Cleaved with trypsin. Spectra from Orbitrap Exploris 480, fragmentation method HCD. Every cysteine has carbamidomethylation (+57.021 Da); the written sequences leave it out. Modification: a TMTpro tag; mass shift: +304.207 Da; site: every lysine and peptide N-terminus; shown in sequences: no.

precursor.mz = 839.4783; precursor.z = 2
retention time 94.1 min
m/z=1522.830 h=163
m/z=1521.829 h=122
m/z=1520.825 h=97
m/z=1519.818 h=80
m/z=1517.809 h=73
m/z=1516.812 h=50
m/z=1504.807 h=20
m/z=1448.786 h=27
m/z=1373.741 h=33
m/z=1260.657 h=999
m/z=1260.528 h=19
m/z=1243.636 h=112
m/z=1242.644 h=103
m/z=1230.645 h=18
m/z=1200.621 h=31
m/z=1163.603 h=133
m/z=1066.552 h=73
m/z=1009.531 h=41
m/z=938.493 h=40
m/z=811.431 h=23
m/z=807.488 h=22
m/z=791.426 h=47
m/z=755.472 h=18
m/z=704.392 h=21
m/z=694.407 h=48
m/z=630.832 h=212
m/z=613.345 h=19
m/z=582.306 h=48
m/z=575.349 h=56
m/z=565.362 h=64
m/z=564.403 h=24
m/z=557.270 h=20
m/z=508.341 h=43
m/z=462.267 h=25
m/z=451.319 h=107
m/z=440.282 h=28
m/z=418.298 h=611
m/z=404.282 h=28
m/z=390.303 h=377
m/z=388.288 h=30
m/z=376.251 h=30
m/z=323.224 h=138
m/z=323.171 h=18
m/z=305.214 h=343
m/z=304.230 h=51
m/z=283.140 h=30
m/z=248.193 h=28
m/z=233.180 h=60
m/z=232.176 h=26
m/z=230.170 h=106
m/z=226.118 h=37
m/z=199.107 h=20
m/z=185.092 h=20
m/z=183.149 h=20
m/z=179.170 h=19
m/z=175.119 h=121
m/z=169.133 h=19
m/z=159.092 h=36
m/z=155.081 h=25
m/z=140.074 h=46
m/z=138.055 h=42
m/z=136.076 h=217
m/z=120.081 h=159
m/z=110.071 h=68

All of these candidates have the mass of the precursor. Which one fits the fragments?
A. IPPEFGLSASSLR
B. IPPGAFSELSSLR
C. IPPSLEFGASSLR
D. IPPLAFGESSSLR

B; IPPGAFSELSSLR. The number of matched b and y ions is 8 for A, 13 for B, 8 for C and 8 for D.

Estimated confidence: 99%
Peak assignments:
120.081 F immonium
155.081 internal PG
175.119 y1
226.118 internal PGA
305.214 tag ion
323.171 internal PPGA
390.303 a1
418.298 b1
462.267 y4
557.270 internal PPGAFS
575.349 y5
582.306 y11++
630.832 y12++
704.392 y6
791.426 y7
938.493 y8
1009.531 y9
1066.552 y10
1163.603 y11
1242.644 y12-H2O
1243.636 y12-NH3
1260.657 y12